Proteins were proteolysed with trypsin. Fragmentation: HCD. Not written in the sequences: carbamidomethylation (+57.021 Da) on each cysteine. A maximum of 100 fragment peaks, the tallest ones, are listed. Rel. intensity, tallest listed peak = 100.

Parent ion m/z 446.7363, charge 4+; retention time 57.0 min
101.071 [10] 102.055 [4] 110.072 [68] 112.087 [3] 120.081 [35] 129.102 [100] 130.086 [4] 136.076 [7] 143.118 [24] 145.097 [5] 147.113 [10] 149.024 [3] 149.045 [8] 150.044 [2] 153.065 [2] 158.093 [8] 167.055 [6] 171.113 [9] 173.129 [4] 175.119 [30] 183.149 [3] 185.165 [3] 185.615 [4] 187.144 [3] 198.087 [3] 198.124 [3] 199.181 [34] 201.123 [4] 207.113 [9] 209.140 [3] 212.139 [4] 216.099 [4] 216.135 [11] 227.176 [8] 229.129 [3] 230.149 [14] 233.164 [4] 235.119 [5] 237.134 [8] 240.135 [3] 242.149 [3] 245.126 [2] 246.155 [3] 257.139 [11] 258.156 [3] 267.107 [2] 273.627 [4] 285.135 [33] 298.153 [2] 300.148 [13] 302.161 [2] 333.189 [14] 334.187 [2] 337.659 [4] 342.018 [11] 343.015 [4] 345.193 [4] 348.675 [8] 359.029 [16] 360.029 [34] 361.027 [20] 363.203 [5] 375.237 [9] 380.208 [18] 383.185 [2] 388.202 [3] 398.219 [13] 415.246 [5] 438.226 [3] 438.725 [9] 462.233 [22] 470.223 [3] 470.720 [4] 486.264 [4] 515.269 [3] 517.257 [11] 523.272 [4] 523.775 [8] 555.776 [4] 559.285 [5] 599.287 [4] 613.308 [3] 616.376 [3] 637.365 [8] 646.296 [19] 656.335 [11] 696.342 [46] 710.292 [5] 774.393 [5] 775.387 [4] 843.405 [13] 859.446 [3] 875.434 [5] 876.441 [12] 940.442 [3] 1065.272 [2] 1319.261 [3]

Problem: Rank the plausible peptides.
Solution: HFIQSLSKFPHESAR
Estimated confidence: 0.99

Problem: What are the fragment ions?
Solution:
* 101.071 = imm(Q)
* 102.055 = imm(E)
* 110.072 = imm(H)
* 112.087 = imm(R-NH3)
* 120.081 = imm(F)
* 158.093 = y1-NH3+
* 175.119 = y1+
* 229.129 = y2-NH3+
* 246.155 = y2+
* 257.139 = a2+
* 285.135 = b2+
* 298.153 = b5-H2O++
* 300.148 = y5++
* 333.189 = y3+
* 345.193 = int. SKF-H2O
* 348.675 = y6++
* 363.203 = int. SKF
* 380.208 = b3-H2O+
* 398.219 = b3+
* 462.233 = y4+
* 599.287 = y5+
* 613.308 = b5+
* 696.342 = y6+
* 843.405 = y7+

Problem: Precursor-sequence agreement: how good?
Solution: Error -0.3 ppm vs. calculated m/z 446.7364.

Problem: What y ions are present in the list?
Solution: y1, y2, y3, y4, y5, y6 and y7.